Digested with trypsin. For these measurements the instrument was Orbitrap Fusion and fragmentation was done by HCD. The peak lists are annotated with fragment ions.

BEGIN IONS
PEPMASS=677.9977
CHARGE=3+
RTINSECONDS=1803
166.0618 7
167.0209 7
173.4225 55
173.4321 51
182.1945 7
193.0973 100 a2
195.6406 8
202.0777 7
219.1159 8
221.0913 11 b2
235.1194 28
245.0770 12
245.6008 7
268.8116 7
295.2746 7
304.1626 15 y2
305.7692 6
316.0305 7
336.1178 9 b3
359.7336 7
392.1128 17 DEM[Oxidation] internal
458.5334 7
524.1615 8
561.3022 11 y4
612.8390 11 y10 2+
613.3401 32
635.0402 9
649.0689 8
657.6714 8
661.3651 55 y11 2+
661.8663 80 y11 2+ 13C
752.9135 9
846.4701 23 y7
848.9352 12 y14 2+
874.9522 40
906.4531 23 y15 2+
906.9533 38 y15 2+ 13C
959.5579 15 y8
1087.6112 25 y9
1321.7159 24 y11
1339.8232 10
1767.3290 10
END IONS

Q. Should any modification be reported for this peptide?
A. The answer is yes: oxidation on M5.

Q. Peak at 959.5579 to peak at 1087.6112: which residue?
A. Spacing 128.0533 -> glutamine (Q), residue mass 128.0586.

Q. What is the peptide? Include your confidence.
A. GYDEM[Oxidation]VPHQISVVKEER, probability 99%

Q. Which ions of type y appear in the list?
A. y2, y4, y7, y8, y9, y10, y11, y14 and y15.